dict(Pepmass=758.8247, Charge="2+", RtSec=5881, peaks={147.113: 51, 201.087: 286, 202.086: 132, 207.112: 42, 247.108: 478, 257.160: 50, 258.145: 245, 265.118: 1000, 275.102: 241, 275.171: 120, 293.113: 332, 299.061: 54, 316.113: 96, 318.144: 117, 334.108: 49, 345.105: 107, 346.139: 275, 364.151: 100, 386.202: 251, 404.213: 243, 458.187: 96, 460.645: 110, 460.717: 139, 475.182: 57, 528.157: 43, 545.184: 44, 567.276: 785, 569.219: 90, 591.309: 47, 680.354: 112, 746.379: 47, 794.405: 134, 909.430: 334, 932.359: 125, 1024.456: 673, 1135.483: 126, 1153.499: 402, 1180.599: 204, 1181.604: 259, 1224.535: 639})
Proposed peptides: {"EYAEDDNIYQ[Deamidated]QK": "very strong, 99%"}
PTMs: deamidation on Q10 | Monoisotopic mass: 1515.6365 Da | Precursor error: -1.1 ppm | Bond coverage: 10 of 11 | Precursor neutral mass: 1515.635 Da
Fragment matches: 147.113 is y(1)+, 275.171 is y(2)+, 404.213 is y(3)+, 567.276 is y(4)+, 680.354 is y(5)+, 794.405 is y(6)+, 909.430 is y(7)+, 1024.456 is y(8)+, 1153.499 is y(9)+, 1224.535 is y(10)+, 293.113 is b(2)+, 364.151 is b(3)+, 257.160 is y(2)-H2O+, 258.145 is y(2)-NH3+, 386.202 is y(3)-H2O+, 1135.483 is y(9)-H2O+, 275.102 is b(2)-H2O+, 346.139 is b(3)-H2O+, 475.182 is b(4)-H2O+, 932.359 is b(8)-H2O+, 265.118 is a(2)+, 201.087 is int. AE, 316.113 is int. AED, 345.105 is int. DDN, 458.187 is int. DDNI

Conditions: The origin of the sample is Homo sapiens. The study develops improved snoRNA-based (47snoMEN) vectors for gene knock-down and protein replacement in human cells. SILAC proteomics compared the steady-state proteome of a stable U2OS GFP-SMN1 protein replacement line made with the 47snoMEN vector against the parental U2OS line, in three independent experiments with peptide fractionation. Conditions of this sample: strain: U2OS; material: whole cell lysate; method: SILAC (light vs heavy arginine), Q Exactive Top10 DDA. Proteins were cut into peptides with trypsin. Fragment ions were generated by HCD.